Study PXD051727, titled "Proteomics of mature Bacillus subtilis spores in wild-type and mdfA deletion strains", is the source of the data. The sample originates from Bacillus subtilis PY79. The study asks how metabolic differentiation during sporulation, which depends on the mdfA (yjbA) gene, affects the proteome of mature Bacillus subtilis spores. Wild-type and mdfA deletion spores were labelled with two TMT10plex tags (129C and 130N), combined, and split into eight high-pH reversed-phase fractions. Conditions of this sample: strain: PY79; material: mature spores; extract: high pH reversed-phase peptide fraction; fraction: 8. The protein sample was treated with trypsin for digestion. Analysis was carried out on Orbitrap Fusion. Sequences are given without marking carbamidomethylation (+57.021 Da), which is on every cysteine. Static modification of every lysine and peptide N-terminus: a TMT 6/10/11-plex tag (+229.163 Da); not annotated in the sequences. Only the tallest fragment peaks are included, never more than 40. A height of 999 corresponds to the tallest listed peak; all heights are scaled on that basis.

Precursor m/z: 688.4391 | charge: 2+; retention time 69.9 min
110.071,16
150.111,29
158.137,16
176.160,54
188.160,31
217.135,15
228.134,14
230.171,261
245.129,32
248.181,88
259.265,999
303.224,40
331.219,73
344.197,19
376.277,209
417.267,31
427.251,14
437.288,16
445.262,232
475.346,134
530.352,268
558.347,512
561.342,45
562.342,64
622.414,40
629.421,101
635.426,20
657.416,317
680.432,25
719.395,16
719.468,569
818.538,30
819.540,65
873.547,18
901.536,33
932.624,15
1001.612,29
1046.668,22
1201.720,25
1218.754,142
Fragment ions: 217.135: internal-PF-28, 228.134: internal-NL, 230.171: tag ion, 245.129: internal-PF, 303.224: a1, 331.219: b1, 344.197: internal-VPF, 376.277: y1, 417.267: a2, 427.251: b2-18, 445.262: b2, 475.346: y2, 530.352: a3, 558.347: b3, 622.414: y3, 629.421: a4, 657.416: b4, 719.468: y4, 818.538: y5, 873.547: a6, 901.536: b6
Putative IDs:
1) TNLVPFVK (very strong, 99%)
Chemical formula: C60[13C]8H112N12[15N]2O15 | Calculated mass: 1374.8641 Da | Error: -0.3 ppm | Share of listed intensity explained: 63% | Bond coverage: 7 of 7 | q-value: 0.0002 | Protein: Bifunctional purine biosynthesis protein PurH (purH, P12048) | Residues: 14-21 | Protein's organism: Bacillus subtilis | Measured neutral mass: 1374.864 Da